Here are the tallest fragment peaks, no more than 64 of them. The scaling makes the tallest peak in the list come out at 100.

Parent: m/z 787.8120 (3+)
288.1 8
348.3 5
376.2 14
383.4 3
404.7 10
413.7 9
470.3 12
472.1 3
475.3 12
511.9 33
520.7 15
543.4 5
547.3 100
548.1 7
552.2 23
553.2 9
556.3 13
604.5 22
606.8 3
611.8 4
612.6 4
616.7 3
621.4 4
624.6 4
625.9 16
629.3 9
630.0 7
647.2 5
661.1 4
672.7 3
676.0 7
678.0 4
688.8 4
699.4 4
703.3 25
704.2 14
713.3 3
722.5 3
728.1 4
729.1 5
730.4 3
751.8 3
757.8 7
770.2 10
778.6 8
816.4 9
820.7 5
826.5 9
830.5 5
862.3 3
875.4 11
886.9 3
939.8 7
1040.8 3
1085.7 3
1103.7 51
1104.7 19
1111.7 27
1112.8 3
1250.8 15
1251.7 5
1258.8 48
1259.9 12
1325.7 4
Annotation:
376.2  y1
475.3  y2
604.5  y3
816.4  y5
1103.7  y7
552.2  y7++
1250.8  y8
625.9  y8++
875.4  y13++
713.3  b5
826.5  b6
413.7  b6++
470.3  b7++
1040.8  b8
520.7  b8++
1111.7  b9
556.3  b9++
1258.8  b10
630.0  b10++
1085.7  y7-H2O
511.9  b8-H2O++
547.3  b9-H2O++
1104.7  y7 13C
1112.8  b9 13C
1251.7  y8 13C
1259.9  b10 13C
Candidate peptides:
1. [TMT6plex]-ALPTTLLTAFPW[Trp->Kynurenin]LVEVK[TMT6plex], 0.85
Modified residues: a TMT 6/10/11-plex tag on the N-terminus, oxidation to kynurenine on W12 and a TMT 6/10/11-plex tag on K17
Calculated monoisotopic mass: 2360.4125 Da
Error: +0.7 ppm
Intensity explained: 69%
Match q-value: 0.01
Protein: E3 ubiquitin-protein ligase HERC2 (PAPYR_6903, A0ABQ8UH86)
Order not shown by the fragments: A1-T4, P11-W12, L13-V14

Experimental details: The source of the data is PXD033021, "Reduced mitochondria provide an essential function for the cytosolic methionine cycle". Species sampled: Paratrimastix pyriformis. Peptides were generated by digestion with trypsin. Peptides were fragmented with CID and the spectra were recorded on Orbitrap Fusion. Low-resolution MS/MS; allow 0.5 m/z on fragment masses.